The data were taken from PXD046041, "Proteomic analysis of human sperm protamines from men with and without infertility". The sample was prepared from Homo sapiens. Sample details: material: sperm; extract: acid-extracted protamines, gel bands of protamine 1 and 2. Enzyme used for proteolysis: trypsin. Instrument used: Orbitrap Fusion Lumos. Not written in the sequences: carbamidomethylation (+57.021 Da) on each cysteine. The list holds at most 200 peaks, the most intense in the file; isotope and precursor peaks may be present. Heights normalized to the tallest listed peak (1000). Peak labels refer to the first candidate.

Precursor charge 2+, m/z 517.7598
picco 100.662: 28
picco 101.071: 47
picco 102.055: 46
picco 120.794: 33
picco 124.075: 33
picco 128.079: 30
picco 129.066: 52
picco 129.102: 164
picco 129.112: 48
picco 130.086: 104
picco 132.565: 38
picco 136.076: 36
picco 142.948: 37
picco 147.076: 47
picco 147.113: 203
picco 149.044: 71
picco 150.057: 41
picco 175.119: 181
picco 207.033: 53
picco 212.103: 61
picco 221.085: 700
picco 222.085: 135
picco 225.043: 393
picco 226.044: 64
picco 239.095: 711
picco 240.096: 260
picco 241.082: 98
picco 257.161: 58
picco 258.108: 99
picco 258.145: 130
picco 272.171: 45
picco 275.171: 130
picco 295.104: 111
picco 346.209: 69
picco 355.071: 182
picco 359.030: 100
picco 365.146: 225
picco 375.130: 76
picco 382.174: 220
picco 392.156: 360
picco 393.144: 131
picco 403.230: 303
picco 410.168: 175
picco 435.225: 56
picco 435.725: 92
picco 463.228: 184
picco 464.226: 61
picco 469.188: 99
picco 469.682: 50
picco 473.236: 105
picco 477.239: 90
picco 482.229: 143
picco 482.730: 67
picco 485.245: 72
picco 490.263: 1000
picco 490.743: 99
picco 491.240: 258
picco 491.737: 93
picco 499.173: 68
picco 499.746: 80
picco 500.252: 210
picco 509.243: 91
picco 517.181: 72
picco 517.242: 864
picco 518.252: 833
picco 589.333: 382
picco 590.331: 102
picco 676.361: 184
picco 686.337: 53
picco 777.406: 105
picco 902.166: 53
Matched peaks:
m/z 147.113: y1 +K
m/z 275.171: y2 +Q
m/z 346.209: y3 +A
m/z 403.230: y4 +G
m/z 490.263: y5 +S
m/z 589.333: y6 +V
m/z 676.361: y7 +S
m/z 777.406: y8 +T
m/z 258.108: b2 +EQ
m/z 129.102: y1-H2O
m/z 130.086: y1-NH3
m/z 257.161: y2-H2O
m/z 258.145: y2-NH3
m/z 473.236: y5-NH3
m/z 241.082: b2-NH3
m/z 102.055: a1
m/z 509.243: parent-NH3^2
m/z 101.071: Q immonium
Possible sequences: {"EQTSVSGAQK": "99%"}
Molecular formula: C41H71N13O18
Backbone bonds with an ion: 8 of 9
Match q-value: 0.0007
Species: Homo sapiens
Observed mass: 1033.505 Da
Order taken from the database: E1-Q2